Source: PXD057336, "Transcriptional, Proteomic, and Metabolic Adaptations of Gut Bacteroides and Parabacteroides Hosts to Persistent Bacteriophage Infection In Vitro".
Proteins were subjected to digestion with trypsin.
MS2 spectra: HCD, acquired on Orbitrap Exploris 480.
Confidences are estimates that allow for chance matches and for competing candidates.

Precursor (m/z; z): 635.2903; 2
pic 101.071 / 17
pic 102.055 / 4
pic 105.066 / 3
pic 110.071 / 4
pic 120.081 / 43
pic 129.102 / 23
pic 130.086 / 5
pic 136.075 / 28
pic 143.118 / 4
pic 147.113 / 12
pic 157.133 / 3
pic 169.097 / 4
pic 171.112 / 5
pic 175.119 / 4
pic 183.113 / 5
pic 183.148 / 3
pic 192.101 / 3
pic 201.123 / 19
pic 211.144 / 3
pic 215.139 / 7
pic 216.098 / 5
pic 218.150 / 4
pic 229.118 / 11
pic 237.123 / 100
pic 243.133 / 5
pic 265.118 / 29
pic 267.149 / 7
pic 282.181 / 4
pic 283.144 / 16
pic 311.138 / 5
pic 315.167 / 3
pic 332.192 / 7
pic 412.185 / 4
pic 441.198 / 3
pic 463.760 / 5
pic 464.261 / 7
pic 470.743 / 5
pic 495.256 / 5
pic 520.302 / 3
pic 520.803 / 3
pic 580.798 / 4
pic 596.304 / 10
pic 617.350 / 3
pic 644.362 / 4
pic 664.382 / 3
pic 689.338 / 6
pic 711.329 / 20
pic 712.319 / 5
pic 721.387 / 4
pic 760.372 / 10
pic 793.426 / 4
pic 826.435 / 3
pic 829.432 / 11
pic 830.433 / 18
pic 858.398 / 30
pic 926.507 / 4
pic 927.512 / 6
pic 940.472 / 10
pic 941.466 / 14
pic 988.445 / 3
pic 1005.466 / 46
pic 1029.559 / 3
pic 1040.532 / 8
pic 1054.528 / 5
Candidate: TYFFDTYNAK (confidence 99%)
PTMs: none; Calculated monoisotopic mass: 1268.5714 Da; Bond coverage: 8 of 9; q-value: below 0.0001; Measured neutral mass: 1268.566 Da; Residues the ladder does not order: T1-Y2
Assigned peaks: 237.123 is a2; 1005.466 is y8; 120.081 is imm F; 858.398 is y7; 265.118 is b2; 136.075 is imm Y; 129.102 is y1-H2O; 711.329 is y6; 201.123 is y2-NH3; 283.144 is int. YF-CO; 147.113 is y1; 596.304 is y5; 332.192 is y3; 130.086 is y1-NH3; 495.256 is y4; 311.138 is int. YF; 412.185 is b3; 218.150 is y2; 988.445 is y8-NH3; 315.167 is y3-NH3
Probable co-eluting peptide: SKSLEVIANSLAGFNHSK (3+), giving 644.362 is b6; 689.338 is y6; 760.372 is y7; 1029.559 is b10